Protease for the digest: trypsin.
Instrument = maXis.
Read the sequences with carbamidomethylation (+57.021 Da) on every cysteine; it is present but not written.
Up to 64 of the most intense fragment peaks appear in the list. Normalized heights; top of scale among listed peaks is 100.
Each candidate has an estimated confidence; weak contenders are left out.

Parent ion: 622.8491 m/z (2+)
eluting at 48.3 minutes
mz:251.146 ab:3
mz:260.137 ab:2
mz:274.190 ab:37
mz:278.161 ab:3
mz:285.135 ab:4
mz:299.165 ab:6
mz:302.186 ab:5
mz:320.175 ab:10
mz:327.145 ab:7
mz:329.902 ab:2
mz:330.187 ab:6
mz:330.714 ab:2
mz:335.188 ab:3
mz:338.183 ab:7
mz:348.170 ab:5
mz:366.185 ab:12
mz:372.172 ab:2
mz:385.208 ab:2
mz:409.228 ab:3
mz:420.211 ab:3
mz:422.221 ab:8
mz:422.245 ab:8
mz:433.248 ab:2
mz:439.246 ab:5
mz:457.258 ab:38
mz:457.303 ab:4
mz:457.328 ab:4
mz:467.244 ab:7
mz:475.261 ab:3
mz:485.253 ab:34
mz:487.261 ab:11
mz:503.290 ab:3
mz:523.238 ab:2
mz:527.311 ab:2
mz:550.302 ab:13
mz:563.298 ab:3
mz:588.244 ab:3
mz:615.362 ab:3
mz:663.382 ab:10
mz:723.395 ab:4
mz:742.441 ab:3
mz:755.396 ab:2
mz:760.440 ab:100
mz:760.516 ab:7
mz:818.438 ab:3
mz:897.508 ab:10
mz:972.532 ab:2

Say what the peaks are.
274.190 [y2 +VR], 550.302 [y4 +FE], 663.382 [y5 +I], 760.440 [y6 +P], 897.508 [y7 +H], 485.253 [b4], 330.187 [b3-H2O], 467.244 [b4-H2O], 457.258 [a4], 320.175 [internal SIH-H2O], 338.183 [internal SIH], 487.261 [internal PIFE]

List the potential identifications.
FSIHPIFEVR
ID confidence: 99%

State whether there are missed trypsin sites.
The peptide contains none.